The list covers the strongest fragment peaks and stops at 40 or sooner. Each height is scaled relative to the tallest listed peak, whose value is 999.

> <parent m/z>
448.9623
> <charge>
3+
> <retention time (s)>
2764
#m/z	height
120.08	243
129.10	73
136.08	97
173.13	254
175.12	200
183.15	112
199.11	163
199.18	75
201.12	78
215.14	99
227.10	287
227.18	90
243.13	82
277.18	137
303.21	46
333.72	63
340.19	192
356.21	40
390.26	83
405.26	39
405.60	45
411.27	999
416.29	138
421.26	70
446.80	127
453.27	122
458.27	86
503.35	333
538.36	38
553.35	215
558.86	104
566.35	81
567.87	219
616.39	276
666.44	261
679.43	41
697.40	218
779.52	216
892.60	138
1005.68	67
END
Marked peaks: y1 175.12, y2 303.21, y3 416.29, y4 553.35, y4++ 277.18, y5 666.44, y5++ 333.72, y6 779.52, y6++ 390.26, y7 892.60, y7++ 446.80, y8 1005.68, y8++ 503.35, y9++ 567.87, y10++ 616.39, y10+++ 411.27, b3 340.19, b4 453.27, b5 566.35, b6 679.43, y9-H2O++ 558.86, a2 183.15, a5 538.36, internal PE-CO 199.11, internal IL-CO 199.18, internal EI-CO 215.14, internal PE 227.10, internal IL 227.18, internal EI 243.13, internal EIL 356.21
Rank 1: LPEILILHLKR
ID confidence: 99%
Could also be: nothing close
PTMs: none | Formula: C64H113N17O14 | Calculated mass: 1343.8653 Da | Precursor mass error: -0.2 ppm | Share of listed intensity explained: 81% | Protein match: Ubiquitin carboxyl-terminal hydrolase (usp-4, V6CJY2) | Location: 819-829 | Protein's organism: Caenorhabditis elegans

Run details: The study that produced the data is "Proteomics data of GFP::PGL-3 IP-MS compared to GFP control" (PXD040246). The analysed material came from Caenorhabditis elegans. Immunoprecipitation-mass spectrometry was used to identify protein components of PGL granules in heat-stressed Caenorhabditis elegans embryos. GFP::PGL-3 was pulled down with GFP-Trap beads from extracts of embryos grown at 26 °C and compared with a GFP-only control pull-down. Protease used: trypsin. For these measurements the instrument was Orbitrap Exploris 480 and fragmentation was done by HCD.